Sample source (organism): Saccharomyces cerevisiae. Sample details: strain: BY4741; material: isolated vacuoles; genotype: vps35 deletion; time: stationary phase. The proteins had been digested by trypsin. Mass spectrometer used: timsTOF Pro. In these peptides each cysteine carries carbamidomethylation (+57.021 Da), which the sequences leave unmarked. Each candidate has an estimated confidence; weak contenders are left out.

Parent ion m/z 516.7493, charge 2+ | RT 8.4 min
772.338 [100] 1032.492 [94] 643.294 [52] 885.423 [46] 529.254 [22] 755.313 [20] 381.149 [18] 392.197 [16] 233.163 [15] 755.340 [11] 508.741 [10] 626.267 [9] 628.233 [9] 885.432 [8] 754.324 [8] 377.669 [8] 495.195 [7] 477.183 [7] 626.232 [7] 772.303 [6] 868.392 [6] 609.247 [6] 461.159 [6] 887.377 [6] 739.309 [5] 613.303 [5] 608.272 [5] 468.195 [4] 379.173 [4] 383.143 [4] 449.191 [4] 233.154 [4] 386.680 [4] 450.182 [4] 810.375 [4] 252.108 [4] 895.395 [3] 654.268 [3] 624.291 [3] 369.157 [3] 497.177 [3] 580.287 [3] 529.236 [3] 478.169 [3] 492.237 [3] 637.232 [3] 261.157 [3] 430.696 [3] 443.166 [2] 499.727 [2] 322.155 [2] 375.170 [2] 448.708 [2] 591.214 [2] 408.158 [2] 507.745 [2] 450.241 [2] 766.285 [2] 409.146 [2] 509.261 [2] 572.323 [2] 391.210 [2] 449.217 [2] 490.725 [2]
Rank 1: FLENHNMK
Probability correct: 0.99
Mods: none; Calculated mass: 1031.4859 Da; Precursor error: -1.7 ppm; Matched intensity: 73%; Species: Saccharomyces cerevisiae; Stretches of unproven order: M7-K8
Fragment matches: 392.197 is y3, 529.254 is y4, 643.294 is y5, 322.155 is y5 2+, 772.338 is y6, 386.680 is y6 2+, 885.423 is y7, 261.157 is b2, 755.340 is b6, 375.170 is y3-NH3, 626.267 is y5-NH3, 754.324 is y6-H2O, 755.313 is y6-NH3, 377.669 is y6-H2O 2+, 868.392 is b7-H2O, 233.163 is a2, 507.745 is prec-H2O 2+, 1032.492 is prec, 252.108 is internal NH, 381.149 is internal ENH, 495.195 is internal ENHN